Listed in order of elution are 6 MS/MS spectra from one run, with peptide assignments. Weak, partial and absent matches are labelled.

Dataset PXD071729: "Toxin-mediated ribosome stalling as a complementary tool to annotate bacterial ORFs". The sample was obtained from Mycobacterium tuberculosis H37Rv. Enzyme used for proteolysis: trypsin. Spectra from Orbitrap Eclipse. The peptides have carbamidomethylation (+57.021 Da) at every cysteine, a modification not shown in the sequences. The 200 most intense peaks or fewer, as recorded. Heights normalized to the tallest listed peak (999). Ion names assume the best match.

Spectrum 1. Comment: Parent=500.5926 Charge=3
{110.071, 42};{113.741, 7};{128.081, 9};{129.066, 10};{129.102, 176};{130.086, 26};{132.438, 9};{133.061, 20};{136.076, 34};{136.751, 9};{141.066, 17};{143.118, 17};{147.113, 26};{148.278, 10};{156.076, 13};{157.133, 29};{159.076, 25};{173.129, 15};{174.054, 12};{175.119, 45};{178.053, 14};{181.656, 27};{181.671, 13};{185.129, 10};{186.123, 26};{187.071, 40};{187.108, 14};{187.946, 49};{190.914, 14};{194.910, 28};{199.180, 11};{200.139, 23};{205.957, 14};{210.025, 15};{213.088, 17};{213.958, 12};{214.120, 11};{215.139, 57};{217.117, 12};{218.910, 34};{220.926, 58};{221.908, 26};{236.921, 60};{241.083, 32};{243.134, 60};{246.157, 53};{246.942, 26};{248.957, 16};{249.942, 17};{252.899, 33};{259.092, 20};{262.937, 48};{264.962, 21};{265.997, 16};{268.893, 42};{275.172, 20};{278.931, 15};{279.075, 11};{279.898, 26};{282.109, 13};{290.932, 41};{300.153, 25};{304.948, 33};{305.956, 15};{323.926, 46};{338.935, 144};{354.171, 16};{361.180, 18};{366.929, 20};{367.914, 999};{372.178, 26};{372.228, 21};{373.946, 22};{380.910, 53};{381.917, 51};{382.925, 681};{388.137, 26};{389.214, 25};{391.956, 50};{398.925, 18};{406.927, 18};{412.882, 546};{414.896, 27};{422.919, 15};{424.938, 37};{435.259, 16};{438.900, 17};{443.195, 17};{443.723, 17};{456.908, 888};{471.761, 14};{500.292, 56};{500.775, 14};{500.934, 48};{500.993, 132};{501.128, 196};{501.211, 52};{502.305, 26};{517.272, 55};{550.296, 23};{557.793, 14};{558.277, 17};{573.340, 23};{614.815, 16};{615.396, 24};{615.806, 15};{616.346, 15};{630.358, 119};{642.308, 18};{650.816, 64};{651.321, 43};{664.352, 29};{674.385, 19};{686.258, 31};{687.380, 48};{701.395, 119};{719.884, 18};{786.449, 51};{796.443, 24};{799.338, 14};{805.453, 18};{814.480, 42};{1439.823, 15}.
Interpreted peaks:
147.11,y1+ +K
275.17,y3+ +GA
389.21,y4+ +N
502.31,y5+ +L
805.45,y7+ +W[Trp->Kynurenin]I
471.76,y8++ +H
557.79,y10++ +GD
650.82,y12++ +AD
200.14,b2+ +AK
443.20,b8++
129.10,y1-H2O+
130.09,y1-NH3+
642.31,y12-NH3++
110.07,H immonium
651.32,y12++ isotope
Candidate: AKADGDHW[Trp->Kynurenin]ILNGAK
Est. probability: 0.40
Close rivals: none of these 0.60

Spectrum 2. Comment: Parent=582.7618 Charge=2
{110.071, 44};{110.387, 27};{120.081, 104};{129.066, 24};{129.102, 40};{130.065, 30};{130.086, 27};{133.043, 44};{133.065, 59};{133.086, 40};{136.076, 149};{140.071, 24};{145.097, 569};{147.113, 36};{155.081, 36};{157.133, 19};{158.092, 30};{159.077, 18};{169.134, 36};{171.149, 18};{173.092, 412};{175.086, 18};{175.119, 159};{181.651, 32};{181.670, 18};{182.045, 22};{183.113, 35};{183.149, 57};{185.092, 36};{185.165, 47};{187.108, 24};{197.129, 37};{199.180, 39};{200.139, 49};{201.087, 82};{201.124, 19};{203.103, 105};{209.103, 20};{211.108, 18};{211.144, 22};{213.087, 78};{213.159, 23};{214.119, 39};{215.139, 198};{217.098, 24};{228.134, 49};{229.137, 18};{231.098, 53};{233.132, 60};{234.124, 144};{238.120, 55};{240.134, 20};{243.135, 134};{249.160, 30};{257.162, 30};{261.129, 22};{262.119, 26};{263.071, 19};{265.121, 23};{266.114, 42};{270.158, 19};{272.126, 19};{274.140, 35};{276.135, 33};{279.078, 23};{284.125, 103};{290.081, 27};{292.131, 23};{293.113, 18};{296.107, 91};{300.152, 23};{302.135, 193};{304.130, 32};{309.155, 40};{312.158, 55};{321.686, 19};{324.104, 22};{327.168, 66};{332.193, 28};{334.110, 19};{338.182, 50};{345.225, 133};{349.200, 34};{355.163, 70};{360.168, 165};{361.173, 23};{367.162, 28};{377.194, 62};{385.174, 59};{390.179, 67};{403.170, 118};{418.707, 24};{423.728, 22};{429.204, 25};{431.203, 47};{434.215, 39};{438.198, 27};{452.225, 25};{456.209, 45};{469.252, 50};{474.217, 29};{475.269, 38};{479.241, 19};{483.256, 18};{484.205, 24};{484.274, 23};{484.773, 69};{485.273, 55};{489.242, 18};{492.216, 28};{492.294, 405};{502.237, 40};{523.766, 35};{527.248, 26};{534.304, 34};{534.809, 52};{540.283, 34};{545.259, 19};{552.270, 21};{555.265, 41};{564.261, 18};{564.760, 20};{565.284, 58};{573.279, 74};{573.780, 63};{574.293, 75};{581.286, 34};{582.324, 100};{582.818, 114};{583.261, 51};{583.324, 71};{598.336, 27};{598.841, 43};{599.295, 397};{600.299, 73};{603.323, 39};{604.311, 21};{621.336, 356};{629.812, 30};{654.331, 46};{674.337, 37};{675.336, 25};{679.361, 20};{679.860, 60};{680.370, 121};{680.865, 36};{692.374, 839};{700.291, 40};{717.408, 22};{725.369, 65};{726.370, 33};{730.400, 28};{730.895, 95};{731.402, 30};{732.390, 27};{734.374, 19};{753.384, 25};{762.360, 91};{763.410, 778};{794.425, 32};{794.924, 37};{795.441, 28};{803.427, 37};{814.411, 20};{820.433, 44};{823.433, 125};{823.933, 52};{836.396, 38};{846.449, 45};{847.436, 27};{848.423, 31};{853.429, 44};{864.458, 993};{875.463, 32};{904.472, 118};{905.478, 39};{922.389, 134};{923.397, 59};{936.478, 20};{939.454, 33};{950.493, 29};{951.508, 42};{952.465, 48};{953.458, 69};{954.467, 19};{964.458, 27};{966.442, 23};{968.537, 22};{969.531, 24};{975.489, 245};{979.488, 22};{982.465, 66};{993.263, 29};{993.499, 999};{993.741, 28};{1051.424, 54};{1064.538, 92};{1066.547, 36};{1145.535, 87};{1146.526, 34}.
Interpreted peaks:
360.17,y3+ +HGF
431.20,y4+ +A
502.24,y5+ +A
599.30,y6+ +P
300.15,y6++
762.36,y7+ +Y
922.39,y8+ +C
1051.42,y9+ +E
243.14,b2+ +IE
215.14,a2+
110.07,H immonium
120.08,F immonium
133.04,C(cam) immonium
136.08,Y immonium
361.17,y3+ isotope
600.30,y6+ isotope
923.40,y8+ isotope
Candidate: IECYPAAHGF
Est. probability: 0.90
Theoretical neutral mass: 1163.5070 Da
Intensity explained: 12%
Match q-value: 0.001
Protein: Probable alanine rich hydrolase (Rv2765, I6XF92)
Organism: Mycobacterium tuberculosis

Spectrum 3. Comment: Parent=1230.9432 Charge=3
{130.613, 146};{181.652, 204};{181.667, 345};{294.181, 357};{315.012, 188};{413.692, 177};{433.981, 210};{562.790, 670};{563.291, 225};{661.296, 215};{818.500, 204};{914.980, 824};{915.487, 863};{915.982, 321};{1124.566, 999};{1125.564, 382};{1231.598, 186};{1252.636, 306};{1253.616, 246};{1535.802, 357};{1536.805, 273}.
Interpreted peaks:
1124.57,y12+
562.79,y12++
1252.64,y14+ +GA
1535.80,y17+ +PSV
914.98,y20++ +PPV
294.18,PPV internal
563.29,y12++ isotope
915.49,y20++ isotope
915.98,y20++ 2nd isotope
1125.56,y12+ isotope
1536.81,y17+ isotope
Candidate: TGVGAPDSGNGGTDHPTVQLPPVPSVGAPPAAAGGETPTR picked at isotope +1
Est. probability: 0.50
Close rivals: TGVGAPDSGN[Deamidated]GGTDHPTVQLPPVPSVGAPPAAAGGETPTR 0.10; none of these 0.40

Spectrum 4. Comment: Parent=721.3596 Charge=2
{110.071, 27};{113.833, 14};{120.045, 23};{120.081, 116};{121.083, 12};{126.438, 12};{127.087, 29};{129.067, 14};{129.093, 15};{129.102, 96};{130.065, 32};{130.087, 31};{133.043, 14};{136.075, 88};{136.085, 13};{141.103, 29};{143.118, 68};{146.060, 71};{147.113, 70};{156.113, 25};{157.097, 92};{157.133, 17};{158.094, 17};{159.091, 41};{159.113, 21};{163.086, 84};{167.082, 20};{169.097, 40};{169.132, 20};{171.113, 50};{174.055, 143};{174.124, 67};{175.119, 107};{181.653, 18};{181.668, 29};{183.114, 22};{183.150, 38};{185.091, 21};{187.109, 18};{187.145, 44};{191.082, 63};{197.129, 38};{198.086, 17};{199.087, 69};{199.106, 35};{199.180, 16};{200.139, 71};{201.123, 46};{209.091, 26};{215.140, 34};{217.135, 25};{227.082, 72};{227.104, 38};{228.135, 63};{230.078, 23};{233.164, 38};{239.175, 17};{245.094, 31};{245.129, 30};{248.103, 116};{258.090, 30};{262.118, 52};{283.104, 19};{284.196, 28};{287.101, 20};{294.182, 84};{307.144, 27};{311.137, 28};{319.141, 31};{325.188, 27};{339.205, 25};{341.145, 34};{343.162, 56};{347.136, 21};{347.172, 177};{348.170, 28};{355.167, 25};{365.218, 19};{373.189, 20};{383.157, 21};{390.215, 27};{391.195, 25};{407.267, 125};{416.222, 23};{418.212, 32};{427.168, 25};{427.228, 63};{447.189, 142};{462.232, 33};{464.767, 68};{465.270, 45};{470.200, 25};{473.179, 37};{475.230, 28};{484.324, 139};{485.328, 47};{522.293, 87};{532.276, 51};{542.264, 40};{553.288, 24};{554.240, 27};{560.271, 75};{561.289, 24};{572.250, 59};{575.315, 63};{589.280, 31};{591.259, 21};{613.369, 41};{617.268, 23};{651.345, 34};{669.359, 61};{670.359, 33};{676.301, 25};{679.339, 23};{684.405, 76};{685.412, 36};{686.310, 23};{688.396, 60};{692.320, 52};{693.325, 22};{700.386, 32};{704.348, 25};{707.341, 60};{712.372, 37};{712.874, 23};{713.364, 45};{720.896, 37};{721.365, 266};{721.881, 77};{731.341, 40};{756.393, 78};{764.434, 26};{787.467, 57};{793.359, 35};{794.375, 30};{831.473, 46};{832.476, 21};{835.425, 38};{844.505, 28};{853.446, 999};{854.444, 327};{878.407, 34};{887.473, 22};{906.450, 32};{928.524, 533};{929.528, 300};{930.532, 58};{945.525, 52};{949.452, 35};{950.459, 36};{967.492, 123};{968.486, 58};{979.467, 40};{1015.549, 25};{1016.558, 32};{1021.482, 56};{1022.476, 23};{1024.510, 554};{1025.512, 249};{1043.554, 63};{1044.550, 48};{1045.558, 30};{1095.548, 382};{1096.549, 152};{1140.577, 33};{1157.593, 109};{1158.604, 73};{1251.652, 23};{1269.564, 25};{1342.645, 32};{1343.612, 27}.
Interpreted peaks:
147.11,y1+ +K
294.18,y2+ +F
407.27,y3+ +L
522.29,y4+ +D
669.36,y5+ +F
756.39,y6+ +S
853.45,y7+ +P
427.23,y7++
967.49,y8+ +N
1024.51,y9+ +G
1095.55,y10+ +A
1342.65,y12+ +GW[Trp->Kynurenin]
157.10,b2+ +VG
347.17,b3+ +W[Trp->Kynurenin]
418.21,b4+ +A
475.23,b5+ +G
130.09,y1-NH3+
651.35,y5-H2O+
950.46,y8-NH3+
572.25,b6-NH3+
129.10,a2+
390.22,a4+
129.07,AG internal
167.08,PS-H2O internal
185.09,PS internal
248.10,GW[Trp->Kynurenin] internal
262.12,W[Trp->Kynurenin]A internal
319.14,GW[Trp->Kynurenin]A internal
447.19,PSFD internal
560.27,PSFDL internal
707.34,PSFDLF internal
120.08,F immonium
159.09,W immonium
121.08,F immonium isotope
670.36,y5+ isotope
854.44,y7+ isotope
1025.51,y9+ isotope
1096.55,y10+ isotope
Candidate: VGW[Trp->Kynurenin]AGNPSFDLFK
Est. probability: 0.90
Theoretical neutral mass: 1440.7038 Da
Intensity explained: 44%
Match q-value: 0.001
Protein: Probable acyl-CoA dehydrogenase FadE25 (fadE25, P9WQG1)
Organism: Mycobacterium tuberculosis

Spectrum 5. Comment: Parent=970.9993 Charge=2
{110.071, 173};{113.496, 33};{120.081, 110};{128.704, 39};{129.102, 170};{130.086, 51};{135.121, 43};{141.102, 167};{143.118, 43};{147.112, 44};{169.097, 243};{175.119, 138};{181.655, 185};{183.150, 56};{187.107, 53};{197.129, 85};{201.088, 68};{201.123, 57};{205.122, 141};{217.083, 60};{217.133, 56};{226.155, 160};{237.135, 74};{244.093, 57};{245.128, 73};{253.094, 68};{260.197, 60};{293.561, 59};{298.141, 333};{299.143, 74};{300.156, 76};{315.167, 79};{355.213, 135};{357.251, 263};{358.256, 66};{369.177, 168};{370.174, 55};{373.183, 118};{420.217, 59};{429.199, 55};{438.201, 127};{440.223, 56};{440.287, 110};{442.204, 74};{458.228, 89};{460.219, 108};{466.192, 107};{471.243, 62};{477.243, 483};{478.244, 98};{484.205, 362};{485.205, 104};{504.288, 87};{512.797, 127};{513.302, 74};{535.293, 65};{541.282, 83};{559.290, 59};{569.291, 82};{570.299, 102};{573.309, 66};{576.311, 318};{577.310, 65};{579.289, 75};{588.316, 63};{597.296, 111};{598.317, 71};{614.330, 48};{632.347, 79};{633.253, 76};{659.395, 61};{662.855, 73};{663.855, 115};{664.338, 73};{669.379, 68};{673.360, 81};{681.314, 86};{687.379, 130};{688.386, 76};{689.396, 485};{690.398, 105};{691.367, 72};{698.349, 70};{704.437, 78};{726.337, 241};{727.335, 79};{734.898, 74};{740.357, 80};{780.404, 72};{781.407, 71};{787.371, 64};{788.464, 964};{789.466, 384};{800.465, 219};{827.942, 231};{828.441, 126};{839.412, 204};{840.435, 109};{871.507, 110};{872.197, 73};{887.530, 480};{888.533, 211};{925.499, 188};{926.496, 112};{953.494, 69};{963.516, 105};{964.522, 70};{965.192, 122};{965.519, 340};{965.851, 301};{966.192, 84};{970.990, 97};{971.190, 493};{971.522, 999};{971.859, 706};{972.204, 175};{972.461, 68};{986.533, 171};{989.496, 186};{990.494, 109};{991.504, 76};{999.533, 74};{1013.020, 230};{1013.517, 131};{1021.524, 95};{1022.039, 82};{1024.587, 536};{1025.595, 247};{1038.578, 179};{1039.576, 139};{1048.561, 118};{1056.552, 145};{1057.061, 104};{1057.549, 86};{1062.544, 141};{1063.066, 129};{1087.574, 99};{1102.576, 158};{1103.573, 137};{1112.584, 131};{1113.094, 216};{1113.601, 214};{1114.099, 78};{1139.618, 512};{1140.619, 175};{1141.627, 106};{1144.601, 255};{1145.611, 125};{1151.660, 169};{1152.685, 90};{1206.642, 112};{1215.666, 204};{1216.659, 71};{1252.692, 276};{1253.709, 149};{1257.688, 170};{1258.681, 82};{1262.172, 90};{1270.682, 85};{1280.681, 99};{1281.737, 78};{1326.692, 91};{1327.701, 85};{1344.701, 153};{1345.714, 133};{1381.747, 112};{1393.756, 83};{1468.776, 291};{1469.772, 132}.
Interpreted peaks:
147.11,y1+ +K
260.20,y2+ +L
357.25,y3+ +P
504.29,y4+ +M[Oxidation]
632.35,y5+ +Q
989.50,y8+ +DEL
1102.58,y9+ +L
1215.67,y10+ +L
1344.70,y11+ +E
169.10,b2+ +PA
298.14,b3+ +E
369.18,b4+ +A
484.21,b5+ +D
597.30,b6+ +L
726.34,b7+ +E
839.41,b8+ +L
129.10,y1-H2O+
130.09,y1-NH3+
440.29,y4-CH4SO+
925.50,y8-CH4SO+
1326.69,y11-H2O+
663.86,y11-H2O++
664.34,y11-NH3++
466.19,b5-H2O+
579.29,b6-H2O+
141.10,a2+
569.29,a6+
300.16,ADL internal
429.20,EADL internal
471.24,DLEL internal
299.14,b3+ isotope
358.26,y3+ isotope
485.21,b5+ isotope
727.34,b7+ isotope
926.50,y8-CH4SO+ isotope
990.49,y8+ isotope
991.50,y8+ 2nd isotope
1103.57,y9+ isotope
1216.66,y10+ isotope
1327.70,y11-H2O+ isotope
1345.71,y11+ isotope
Candidate: PAEADLELLDELQM[Oxidation]PLK
Est. probability: 0.99
Theoretical neutral mass: 1939.9812 Da
Intensity explained: 22%
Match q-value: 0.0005
Protein: Biotin synthase (bioB, P9WPQ7)
Organism: Mycobacterium tuberculosis

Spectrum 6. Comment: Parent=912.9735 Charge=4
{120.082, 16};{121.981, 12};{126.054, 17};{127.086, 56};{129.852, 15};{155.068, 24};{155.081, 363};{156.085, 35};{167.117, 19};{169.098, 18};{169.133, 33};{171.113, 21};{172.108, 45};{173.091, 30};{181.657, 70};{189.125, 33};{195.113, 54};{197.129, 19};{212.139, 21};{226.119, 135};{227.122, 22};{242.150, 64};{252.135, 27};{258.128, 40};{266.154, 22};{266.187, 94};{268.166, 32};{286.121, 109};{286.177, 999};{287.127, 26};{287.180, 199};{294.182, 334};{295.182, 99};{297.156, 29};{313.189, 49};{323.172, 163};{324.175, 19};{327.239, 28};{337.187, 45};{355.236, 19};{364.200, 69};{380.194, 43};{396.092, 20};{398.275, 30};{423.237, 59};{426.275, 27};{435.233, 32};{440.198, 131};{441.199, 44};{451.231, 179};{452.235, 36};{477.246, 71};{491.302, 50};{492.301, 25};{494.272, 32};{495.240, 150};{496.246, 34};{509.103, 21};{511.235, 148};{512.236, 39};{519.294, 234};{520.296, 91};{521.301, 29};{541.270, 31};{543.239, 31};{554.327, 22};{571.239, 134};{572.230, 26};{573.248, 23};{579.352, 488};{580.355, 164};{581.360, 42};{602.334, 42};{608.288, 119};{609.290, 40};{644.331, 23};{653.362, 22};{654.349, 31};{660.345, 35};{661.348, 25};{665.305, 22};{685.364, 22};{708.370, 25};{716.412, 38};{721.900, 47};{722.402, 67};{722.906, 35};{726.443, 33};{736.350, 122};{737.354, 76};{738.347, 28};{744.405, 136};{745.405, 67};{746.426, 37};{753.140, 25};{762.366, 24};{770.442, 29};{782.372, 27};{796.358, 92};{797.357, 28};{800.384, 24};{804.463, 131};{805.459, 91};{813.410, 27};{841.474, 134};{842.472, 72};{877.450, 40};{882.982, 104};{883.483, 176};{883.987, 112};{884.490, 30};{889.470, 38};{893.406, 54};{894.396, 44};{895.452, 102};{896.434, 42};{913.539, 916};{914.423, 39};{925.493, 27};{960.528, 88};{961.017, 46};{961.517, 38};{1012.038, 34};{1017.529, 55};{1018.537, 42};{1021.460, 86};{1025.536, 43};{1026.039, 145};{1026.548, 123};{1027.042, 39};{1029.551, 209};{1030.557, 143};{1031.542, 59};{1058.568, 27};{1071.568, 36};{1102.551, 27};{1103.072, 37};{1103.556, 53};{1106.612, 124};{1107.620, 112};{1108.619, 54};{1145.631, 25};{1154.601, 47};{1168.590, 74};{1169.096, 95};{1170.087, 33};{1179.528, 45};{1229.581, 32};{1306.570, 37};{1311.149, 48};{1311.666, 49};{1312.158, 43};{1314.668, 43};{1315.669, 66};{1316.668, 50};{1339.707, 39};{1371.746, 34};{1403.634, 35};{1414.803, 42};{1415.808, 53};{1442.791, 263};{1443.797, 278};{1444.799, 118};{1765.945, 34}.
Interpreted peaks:
189.13,y2+ +GI
286.18,y3+ +P
579.35,y6+ +PPV
804.46,y9+ +PGA
1314.67,y15+
171.11,b2+ +LG
242.15,b3+ +A
355.24,b4+ +L
426.28,b5+ +A
554.33,b7+ +GA
685.36,b8+ +M
841.47,b9+ +R
1106.61,b12+ +PPA
602.33,b13++ +P
1371.75,b15+ +PA
1442.79,b16+ +A
721.90,b16++
882.98,b20++
1025.54,b23++ +PGM
268.17,y3-H2O+
327.24,a4+
398.28,a5+
1414.80,a16+
226.12,PGA internal
252.14,PPG internal
286.12,PGM internal
294.18,PPV internal
297.16,APGA internal
313.19,GALA internal
323.17,APPG internal
337.19,APPA internal
380.19,PGAPG internal
440.20,PGMPG internal
451.23,PGAPGA internal
477.25,PPGAPG internal
511.24,PGAPGM internal
519.29,PGAPPV internal
571.24,PGMPGM internal
227.12,PGA internal isotope
287.13,PGM internal isotope
287.18,y3+ isotope
324.18,APPG internal isotope
441.20,PGMPG internal isotope
452.24,PGAPGA internal isotope
512.24,PGAPGM internal isotope
520.30,PGAPPV internal isotope
521.30,PGAPPV internal 2nd isotope
580.36,y6+ isotope
581.36,y6+ 2nd isotope
722.40,b16++ isotope
722.91,b16++ 2nd isotope
805.46,y9+ isotope
842.47,b9+ isotope
883.48,b20++ isotope
883.99,b20++ 2nd isotope
884.49,b20++ 3rd isotope
1107.62,b12+ isotope
1108.62,b12+ 2nd isotope
1315.67,y15+ isotope
1316.67,y15+ 2nd isotope
1415.81,a16+ isotope
1443.80,b16+ isotope
1444.80,b16+ 2nd isotope
Candidate: LGALAGAMRPPAPPAAPPGAPGMPGMPGMPGAPGAPPVPGI
Est. probability: 0.90
Theoretical neutral mass: 3647.8601 Da
Intensity explained: 52%